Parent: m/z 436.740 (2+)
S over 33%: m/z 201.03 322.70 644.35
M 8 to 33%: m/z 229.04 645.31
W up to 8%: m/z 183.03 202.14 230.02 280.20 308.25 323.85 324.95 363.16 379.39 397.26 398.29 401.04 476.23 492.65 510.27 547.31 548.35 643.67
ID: DLPALSEK 0.99
Mods: none; Explained intensity: 93%; Bond coverage: 4 of 7; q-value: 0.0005; Neutral mass: 871.465 Da
Fragment matches: y3 = 363.16, y4 = 476.23, y5 = 547.31, y6 = 644.35, y6++ = 322.70, b2 = 229.04, b5 = 510.27, a2 = 201.03, y5 isotope = 548.35, y6 isotope = 645.31

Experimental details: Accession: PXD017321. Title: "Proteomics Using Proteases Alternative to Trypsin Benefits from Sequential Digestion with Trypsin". Material from Schizosaccharomyces pombe OY26 was analysed. Experimental condition: strain: oy26; material: whole cell lysate; extract: in-gel digest with AspN. The digest was prepared with Asp-N. Spectra from LTQ Orbitrap Elite, fragmentation method CID. Low-resolution MS/MS; allow 0.5 m/z on fragment masses.